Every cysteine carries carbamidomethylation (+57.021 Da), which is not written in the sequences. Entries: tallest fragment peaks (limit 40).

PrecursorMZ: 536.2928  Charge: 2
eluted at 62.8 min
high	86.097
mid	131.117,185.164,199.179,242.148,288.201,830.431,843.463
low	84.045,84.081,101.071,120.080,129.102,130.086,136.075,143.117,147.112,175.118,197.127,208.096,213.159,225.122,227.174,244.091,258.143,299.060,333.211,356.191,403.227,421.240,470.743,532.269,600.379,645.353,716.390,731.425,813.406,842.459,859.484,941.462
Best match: LQNALEDLR
Confidence: 99%
Competing matches: n/a
Modified residues: none
Molecular formula: C45H78N14O16
Precursor error: -0.9 ppm
Protein: B30.2/SPRY domain-containing protein (LOC115570627, A0A671Y2X0)
Protein positions: 274-282
Neutral mass: 1070.571 Da
Interpreted peaks: imm(E-H2O) = 84.045 | imm(L/I) = 86.097 | imm(Q) = 101.071 | y_1 = 175.118 | b_2-NH3 = 225.122 | b_2 = 242.148 | y_2 = 288.201 | b_3 = 356.191 | y_3 = 403.227 | y_8-H2O^2 = 470.743 | y_4 = 532.269 | y_5 = 645.353 | y_6 = 716.390 | y_7-NH3 = 813.406 | y_7 = 830.431 | y_8-NH3 = 941.462

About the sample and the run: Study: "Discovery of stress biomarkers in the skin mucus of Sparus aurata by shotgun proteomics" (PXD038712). Organism(s): Sparus aurata. Experimental condition: material: skin mucus; treatment: hypoxia. The peptides come from proteins digested with trypsin. The instrument was Q Exactive.